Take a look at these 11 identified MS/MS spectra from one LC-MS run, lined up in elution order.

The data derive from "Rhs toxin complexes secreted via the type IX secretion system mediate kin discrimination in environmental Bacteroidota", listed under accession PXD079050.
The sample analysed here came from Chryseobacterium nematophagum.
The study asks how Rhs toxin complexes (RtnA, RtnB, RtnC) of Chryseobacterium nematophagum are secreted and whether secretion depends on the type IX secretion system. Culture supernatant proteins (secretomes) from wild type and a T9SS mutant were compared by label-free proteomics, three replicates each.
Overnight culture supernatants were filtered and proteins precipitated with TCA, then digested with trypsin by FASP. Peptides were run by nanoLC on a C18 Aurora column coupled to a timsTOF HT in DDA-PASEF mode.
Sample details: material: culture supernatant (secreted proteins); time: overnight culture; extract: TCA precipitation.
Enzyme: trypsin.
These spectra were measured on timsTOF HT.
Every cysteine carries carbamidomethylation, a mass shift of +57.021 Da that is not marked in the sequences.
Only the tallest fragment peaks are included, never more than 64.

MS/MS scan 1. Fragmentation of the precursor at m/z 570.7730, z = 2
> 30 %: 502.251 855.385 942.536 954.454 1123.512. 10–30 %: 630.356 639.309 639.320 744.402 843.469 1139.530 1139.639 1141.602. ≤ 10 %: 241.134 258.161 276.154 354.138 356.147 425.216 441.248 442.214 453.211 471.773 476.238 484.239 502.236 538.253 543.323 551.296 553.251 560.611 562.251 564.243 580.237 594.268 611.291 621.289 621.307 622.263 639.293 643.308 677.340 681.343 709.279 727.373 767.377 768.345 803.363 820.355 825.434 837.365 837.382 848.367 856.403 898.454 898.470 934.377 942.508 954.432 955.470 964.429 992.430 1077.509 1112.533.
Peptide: WVSEHPEEK
Reliability: high, 99%
Peaks accounted for: 258.161: a2 | 276.154: y2 | 354.138: internal SEH | 356.147: internal PEE | 453.211: internal VSEH | 484.239: y4-H2O | 502.236: b4 | 502.251: y4 | 562.251: prec-NH3^2+ | 611.291: a5 | 621.289: b5-H2O | 621.307: y5-H2O | 639.293: b5 | 639.309: y5 | 768.345: y6 | 837.382: y7-H2O | 855.385: y7 | 954.454: y8

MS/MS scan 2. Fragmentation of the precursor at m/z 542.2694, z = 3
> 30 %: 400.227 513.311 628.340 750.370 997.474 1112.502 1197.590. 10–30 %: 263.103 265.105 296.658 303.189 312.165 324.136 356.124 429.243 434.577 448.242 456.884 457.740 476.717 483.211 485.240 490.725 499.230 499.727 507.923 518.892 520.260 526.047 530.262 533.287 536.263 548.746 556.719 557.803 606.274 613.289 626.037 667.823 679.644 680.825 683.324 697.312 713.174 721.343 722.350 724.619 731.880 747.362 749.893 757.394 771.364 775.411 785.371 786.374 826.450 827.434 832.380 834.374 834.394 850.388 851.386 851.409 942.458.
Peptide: YKKGDEEFDLPQR
Reliability: high, 99%
Peaks accounted for: 296.658: b5^2+ | 400.227: y3 | 429.243: internal KKGD | 490.725: b8-NH3^2+ | 499.230: b8^2+ | 499.727: b8^2+ isotope | 513.311: y4 | 536.263: prec-H2O^3+ | 613.289: b10^2+ | 628.340: y5 | 721.343: b6 | 757.394: y6-H2O | 775.411: y6 | 832.380: b7-H2O | 850.388: b7 | 997.474: b8 | 1112.502: b9

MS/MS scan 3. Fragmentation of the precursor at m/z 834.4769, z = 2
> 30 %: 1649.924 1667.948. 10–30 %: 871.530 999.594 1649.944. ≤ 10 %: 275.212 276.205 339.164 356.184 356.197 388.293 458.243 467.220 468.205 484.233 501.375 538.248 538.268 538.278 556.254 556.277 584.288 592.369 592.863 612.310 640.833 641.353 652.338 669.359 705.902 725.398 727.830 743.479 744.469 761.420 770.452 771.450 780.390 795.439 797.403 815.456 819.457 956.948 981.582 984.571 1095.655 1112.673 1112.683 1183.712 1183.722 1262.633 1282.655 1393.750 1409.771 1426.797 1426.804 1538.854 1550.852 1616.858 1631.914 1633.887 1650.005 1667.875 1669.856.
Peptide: QLNEALQQQNLIKK
Reliability: high, 99%
Peaks accounted for: 275.212: y2 | 339.164: b3-NH3 | 356.197: b3 | 388.293: y3 | 467.220: b4-H2O | 468.205: b4-NH3 | 501.375: y4 | 538.268: b5-H2O | 556.277: b5 | 592.369: y10^2+ | 652.338: b6-NH3 | 669.359: b6 | 743.479: y6 | 761.420: b13^2+ | 770.452: y13^2+ | 780.390: b7-NH3 | 797.403: b7 | 871.530: y7 | 999.594: y8 | 1095.655: y9-NH3 | 1112.683: y9 | 1183.712: y10 | 1262.633: b11-H2O | 1393.750: b12 | 1409.771: y12-NH3 | 1426.804: y12 | 1667.948: prec

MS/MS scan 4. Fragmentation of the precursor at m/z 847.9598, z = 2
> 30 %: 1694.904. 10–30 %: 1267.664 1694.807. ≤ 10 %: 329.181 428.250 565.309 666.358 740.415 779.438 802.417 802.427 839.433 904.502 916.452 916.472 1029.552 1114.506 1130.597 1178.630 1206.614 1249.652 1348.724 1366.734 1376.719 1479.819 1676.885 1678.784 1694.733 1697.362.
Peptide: SQLVHTLNGSAMALPR
Reliability: fairly high, 90%
Peaks accounted for: 329.181: b3 | 428.250: b4 | 565.309: b5 | 666.358: b6 | 740.415: y14^2+ | 779.438: b7 | 802.427: y8 | 839.433: prec-NH3^2+ | 916.472: y9 | 1029.552: y10 | 1130.597: y11 | 1249.652: y12-H2O | 1267.664: y12 | 1348.724: y13-H2O | 1366.734: y13 | 1479.819: y14 | 1694.904: prec

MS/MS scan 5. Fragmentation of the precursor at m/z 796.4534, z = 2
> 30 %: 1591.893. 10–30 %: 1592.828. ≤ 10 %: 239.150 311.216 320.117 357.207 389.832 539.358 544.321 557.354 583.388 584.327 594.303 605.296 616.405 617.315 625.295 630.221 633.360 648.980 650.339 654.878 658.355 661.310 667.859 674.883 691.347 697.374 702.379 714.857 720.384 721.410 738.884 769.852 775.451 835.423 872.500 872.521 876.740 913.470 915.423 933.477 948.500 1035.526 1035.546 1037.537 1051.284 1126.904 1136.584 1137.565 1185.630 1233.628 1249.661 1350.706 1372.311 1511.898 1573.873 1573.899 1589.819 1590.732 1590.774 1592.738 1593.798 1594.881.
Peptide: KITLTSIDSPEFIK
Reliability: high, 99%
Peaks accounted for: 539.358: b5-H2O | 584.327: b11-H2O^2+ | 633.360: y5 | 658.355: b12-NH3^2+ | 702.379: y6-H2O | 720.384: y6 | 835.423: y7 | 872.500: b8 | 948.500: y8 | 1035.526: y9 | 1136.584: y10 | 1185.630: b11 | 1249.661: y11 | 1350.706: y12 | 1591.893: prec

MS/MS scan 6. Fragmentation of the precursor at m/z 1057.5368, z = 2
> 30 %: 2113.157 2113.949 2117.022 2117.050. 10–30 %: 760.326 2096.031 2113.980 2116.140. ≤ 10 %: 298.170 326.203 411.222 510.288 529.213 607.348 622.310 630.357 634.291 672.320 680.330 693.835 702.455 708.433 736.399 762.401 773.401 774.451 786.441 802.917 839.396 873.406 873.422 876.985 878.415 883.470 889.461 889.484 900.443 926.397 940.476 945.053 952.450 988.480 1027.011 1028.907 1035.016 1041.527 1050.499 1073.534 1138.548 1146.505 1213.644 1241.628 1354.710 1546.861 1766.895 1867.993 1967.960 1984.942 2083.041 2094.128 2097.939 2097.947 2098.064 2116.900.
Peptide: MDDKGNVISITGFEPVYTK
Reliability: high, 99%
Peaks accounted for: 411.222: y3 | 510.288: y4 | 529.213: b5-H2O | 607.348: y5 | 736.399: y6 | 760.326: b7 | 873.406: b8 | 876.985: y16^2+ | 883.470: y7 | 940.476: y8 | 1041.527: y9 | 1073.534: b10 | 1241.628: y11 | 1354.710: y12 | 1867.993: y17 | 1967.960: b18

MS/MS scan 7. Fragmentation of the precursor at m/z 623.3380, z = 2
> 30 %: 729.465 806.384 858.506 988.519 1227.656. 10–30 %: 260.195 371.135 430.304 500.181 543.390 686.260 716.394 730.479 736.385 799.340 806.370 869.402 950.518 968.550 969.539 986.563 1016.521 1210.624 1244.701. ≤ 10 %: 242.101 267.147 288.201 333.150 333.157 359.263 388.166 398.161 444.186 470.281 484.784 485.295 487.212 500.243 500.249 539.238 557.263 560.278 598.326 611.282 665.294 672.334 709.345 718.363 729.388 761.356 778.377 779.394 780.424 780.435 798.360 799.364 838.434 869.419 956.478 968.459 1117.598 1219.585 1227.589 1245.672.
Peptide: QMQEWLAVLK
Reliability: high, 99%
Peaks accounted for: 260.195: y2 | 359.263: y3 | 371.135: b3-NH3 | 388.166: b3 | 430.304: y4 | 444.186: internal QEW | 484.784: y8-H2O^2+ | 500.181: b4-NH3 | 500.249: internal EWLA | 543.390: y5 | 686.260: b5-NH3 | 729.465: y6 | 798.360: b6-H2O | 799.340: b6-NH3 | 858.506: y7 | 869.402: b7-H2O | 968.459: b8-H2O | 968.550: y8-H2O | 969.539: y8-NH3 | 986.563: y8 | 1117.598: y9

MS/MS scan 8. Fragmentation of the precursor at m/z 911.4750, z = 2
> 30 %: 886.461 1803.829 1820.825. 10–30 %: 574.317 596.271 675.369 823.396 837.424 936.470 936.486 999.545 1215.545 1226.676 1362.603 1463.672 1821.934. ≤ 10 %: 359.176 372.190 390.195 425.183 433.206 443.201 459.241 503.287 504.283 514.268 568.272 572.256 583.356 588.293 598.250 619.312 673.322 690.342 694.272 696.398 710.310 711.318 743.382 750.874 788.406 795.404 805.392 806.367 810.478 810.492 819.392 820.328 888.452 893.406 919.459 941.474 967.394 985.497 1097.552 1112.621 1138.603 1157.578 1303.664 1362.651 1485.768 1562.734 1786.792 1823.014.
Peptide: FVADYNLIPGSLELDR
Reliability: fairly high, 90%
Peaks accounted for: 433.206: b4 | 504.283: internal YNLI | 514.268: y4-H2O | 568.272: a5 | 596.271: b5 | 710.310: b6 | 711.318: b6 isotope | 788.406: y14^2+ | 795.404: a7 | 805.392: b7-H2O | 806.367: b7-NH3 | 823.396: b7 | 886.461: y8 | 919.459: b8-NH3 | 936.486: b8 | 999.545: y9 | 1112.621: y10 | 1226.676: y11 | 1821.934: prec
Probably co-isolated: QMVTFDDFYTAIENK/2 at m/z 911.43, with 359.176: b3 | 390.195: y3 | 574.317: y5 | 675.369: y6 | 985.497: y8 | 1215.545: y10 | 1463.672: y12 | 1562.734: y13

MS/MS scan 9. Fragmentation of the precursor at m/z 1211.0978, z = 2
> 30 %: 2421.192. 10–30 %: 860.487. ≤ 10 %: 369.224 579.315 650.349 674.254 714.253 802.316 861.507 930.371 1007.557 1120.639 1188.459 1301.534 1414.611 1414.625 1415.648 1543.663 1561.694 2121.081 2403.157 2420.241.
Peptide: ADNQMNGAQEEIIFPIAFDGIK
Reliability: fairly high, 90%
Peaks accounted for: 579.315: y5 | 650.349: y6 | 674.254: b6 | 714.253: b7-NH3 | 802.316: b8 | 860.487: y8 | 930.371: b9 | 1007.557: y9 | 1120.639: y10 | 1188.459: b11 | 1301.534: b12 | 1414.625: b13 | 1561.694: b14 | 2121.081: y19

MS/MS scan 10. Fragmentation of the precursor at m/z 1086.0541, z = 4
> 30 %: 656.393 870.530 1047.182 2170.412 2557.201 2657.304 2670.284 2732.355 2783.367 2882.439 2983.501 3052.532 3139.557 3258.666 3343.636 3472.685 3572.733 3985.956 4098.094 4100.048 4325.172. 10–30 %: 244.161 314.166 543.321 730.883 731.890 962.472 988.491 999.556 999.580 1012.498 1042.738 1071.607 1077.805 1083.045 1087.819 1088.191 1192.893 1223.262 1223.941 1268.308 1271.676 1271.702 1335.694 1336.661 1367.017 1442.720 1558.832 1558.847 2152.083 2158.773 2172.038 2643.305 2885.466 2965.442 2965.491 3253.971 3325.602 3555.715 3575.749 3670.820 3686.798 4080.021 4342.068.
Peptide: EKHPNALVATYINCNAETKAESDIIVTSSNAETIIDALPK
Reliability: fairly high, 90%
Peaks accounted for: 244.161: y2 | 543.321: y5 | 656.393: y6 | 870.530: y8 | 999.580: y9 | 1271.676: y12 | 1442.720: y14-NH3 | 1558.832: y15 | 2557.201: b23 | 2670.284: b24 | 2783.367: b25 | 2882.439: b26 | 2965.491: b27-H2O | 2983.501: b27 | 3052.532: b28-H2O | 3139.557: b29-H2O | 3325.602: b31-NH3 | 3555.715: b33-NH3 | 3572.733: b33 | 4080.021: b38-H2O | 4098.094: b38

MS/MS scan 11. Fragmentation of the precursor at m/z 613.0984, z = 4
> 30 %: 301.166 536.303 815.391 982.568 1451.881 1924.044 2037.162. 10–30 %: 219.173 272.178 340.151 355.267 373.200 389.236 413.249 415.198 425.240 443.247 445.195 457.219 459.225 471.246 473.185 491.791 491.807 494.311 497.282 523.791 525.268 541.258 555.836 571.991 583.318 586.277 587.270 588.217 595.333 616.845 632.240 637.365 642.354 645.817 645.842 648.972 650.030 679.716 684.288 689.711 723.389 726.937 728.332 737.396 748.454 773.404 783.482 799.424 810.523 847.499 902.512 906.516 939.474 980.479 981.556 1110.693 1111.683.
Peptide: ILWIDDEIDLLKPHIVFLEK
Reliability: fairly high, 90%
Peaks accounted for: 355.267: internal LLK | 389.236: y3 | 413.249: b3 | 415.198: internal WID | 471.246: internal EIDL | 473.185: internal IDDE | 491.791: y8^2+ | 536.303: y4 | 555.836: y9^2+ | 679.716: y17^3+ | 748.454: y6 | 847.499: y14^2+ | 982.568: y8 | 1451.881: y12 | 1924.044: y16 | 2037.162: y17